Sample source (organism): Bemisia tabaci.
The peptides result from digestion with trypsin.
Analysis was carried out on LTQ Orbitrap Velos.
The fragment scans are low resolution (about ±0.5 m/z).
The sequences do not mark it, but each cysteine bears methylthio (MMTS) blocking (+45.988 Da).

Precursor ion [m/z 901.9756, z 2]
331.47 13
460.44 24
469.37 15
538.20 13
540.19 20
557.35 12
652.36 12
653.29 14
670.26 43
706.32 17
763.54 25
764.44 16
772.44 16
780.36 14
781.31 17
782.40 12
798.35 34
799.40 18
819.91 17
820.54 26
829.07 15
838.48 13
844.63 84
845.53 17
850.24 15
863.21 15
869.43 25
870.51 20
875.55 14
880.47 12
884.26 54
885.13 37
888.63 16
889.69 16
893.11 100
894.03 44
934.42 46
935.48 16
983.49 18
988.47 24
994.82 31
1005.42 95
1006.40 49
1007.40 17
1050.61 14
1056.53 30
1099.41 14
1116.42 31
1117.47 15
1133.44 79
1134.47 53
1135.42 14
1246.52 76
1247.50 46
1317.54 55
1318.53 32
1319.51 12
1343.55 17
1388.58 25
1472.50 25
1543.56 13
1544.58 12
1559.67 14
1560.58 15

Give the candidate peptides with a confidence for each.
DKGNAALQANNFVEALK [secure]

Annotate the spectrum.
540.19 [b6-NH3] | 557.35 [b6] | 652.36 [b7-H2O] | 653.29 [b7-NH3] | 670.26 [b7] | 706.32 [y6] | 772.44 [b15²⁺] | 780.36 [b8-H2O or y15²⁺] | 781.31 [b8-NH3] | 798.35 [b8] | 799.40 [b8 iso1] | 820.54 [y7] | 829.07 [b16²⁺] | 844.63 [y16²⁺] | 869.43 [b9] | 893.11 [prec-H2O²⁺] | 934.42 [y8] | 935.48 [y8 iso1] | 983.49 [b10] | 988.47 [y9-NH3] | 1005.42 [y9] | 1006.40 [y9 iso1] | 1133.44 [y10] | 1134.47 [y10 iso1] | 1246.52 [y11] | 1247.50 [y11 iso1] | 1317.54 [y12] | 1318.53 [y12 iso1] | 1343.55 [b13] | 1388.58 [y13] | 1472.50 [b14] | 1543.56 [b15] | 1544.58 [b15 iso1] | 1559.67 [y15] | 1560.58 [y15 iso1]

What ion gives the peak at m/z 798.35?
What appears at m/z 798.35 is b8, namely the first 8 residues (DKGNAALQ), charge 1+.